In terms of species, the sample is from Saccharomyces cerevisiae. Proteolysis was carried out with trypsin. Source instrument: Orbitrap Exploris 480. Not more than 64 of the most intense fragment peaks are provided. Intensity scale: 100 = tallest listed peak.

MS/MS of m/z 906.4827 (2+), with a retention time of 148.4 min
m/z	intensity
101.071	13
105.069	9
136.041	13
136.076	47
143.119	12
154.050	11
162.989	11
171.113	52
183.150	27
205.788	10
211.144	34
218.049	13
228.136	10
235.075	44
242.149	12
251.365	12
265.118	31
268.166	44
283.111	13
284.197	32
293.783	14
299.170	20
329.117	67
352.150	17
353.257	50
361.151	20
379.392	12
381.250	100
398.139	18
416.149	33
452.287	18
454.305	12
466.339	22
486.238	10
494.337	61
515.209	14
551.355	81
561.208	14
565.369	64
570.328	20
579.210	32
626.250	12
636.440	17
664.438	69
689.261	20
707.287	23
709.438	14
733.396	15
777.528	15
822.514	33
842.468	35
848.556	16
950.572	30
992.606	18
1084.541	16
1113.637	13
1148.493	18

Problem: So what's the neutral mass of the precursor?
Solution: 1810.951 Da = 2 × (m/z − 1.00728).

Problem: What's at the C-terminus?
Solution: Y = tyrosine.

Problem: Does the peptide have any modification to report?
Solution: Yes. On the peptide: oxidation on M16.

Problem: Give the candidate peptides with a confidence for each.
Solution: VALPIGIIASGIQYSM[+15.9949]Y - 0.99

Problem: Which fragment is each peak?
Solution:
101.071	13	Imm-Q
105.069	9	n/a
136.041	13	n/a
136.076	47	Imm-Y
143.119	12	a2
154.050	11	n/a
162.989	11	n/a
171.113	52	b2
183.150	27	LP-CO internal
205.788	10	n/a
211.144	34	LP internal
218.049	13	n/a
228.136	10	n/a
235.075	44	SM[+15.9949] internal
242.149	12	IQ internal
251.365	12	n/a
265.118	31	y2-CH4SO
268.166	44	PIG internal
283.111	13	n/a
284.197	32	b3
293.783	14	n/a
299.170	20	GIQ internal
329.117	67	y2
352.150	17	y3-CH4SO
353.257	50	a4
361.151	20	n/a
379.392	12	n/a
381.250	100	b4
398.139	18	y3-H2O
416.149	33	y3
452.287	18	n/a
454.305	12	n/a
466.339	22	a5
486.238	10	n/a
494.337	61	b5
515.209	14	n/a
551.355	81	b6
561.208	14	y4-H2O
565.369	64	PIGIIA internal
570.328	20	n/a
579.210	32	y4
626.250	12	n/a
636.440	17	a7
664.438	69	b7
689.261	20	y5-H2O
707.287	23	n/a
709.438	14	n/a
733.396	15	n/a
777.528	15	b8
822.514	33	n/a
842.468	35	n/a
848.556	16	b9
950.572	30	n/a
992.606	18	b11
1084.541	16	n/a
1113.637	13	n/a
1148.493	18	n/a